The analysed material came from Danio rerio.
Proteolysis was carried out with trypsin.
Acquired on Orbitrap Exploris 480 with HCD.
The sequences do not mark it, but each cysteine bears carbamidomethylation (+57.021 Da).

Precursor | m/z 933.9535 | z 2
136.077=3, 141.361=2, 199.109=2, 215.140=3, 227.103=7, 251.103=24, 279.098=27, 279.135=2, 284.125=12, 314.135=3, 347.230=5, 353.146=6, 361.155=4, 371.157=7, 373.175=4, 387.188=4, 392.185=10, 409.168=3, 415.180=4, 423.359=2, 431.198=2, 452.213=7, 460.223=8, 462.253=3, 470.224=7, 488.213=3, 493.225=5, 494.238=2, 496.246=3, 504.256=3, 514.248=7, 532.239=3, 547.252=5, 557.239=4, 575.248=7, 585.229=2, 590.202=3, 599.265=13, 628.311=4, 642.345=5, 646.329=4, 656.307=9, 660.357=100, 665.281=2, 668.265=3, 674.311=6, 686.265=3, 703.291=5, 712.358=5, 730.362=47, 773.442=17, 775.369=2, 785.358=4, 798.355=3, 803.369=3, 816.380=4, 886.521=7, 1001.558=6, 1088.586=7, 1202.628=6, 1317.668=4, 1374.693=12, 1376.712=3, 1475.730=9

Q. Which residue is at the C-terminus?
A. It is lysine (K).

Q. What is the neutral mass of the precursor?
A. Result 1865.892 Da; calc: (m/z − 1.00728) × 2.

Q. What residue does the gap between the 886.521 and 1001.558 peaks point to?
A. The two peaks differ by 115.037; this matches aspartate (D), residue mass 115.027.

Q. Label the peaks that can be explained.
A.
  347.230 y3 +TVK
  462.253 y4 +D
  660.357 y6 +PT
  773.442 y7 +I
  886.521 y8 +I
  1001.558 y9 +D
  1088.586 y10 +S
  1202.628 y11 +N
  1317.668 y12 +D
  1374.693 y13 +G
  1475.730 y14 +T
  279.098 b2 +DY
  392.185 b3 +L
  493.225 b4 +T
  665.281 b6 +GD
  642.345 y6-H2O
  532.239 b5-H2O
  251.103 a2
  199.109 int(PT)
  215.140 int(LT)
  314.135 int(PTD)
  387.188 int(LTGD)
  415.180 int(PTDT)
  514.248 int(PTDTV)
  136.077 immonium Y

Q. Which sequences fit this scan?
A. DYLTGDNSDIIPTDTVK - 99%

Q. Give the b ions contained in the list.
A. b2, b3, b4 and b6.

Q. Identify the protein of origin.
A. Uricase (uox, Q6DG85), residues 51 to 67.

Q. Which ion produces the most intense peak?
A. m/z 660.357: y6, the last 6 residues (PTDTVK), charge 1+.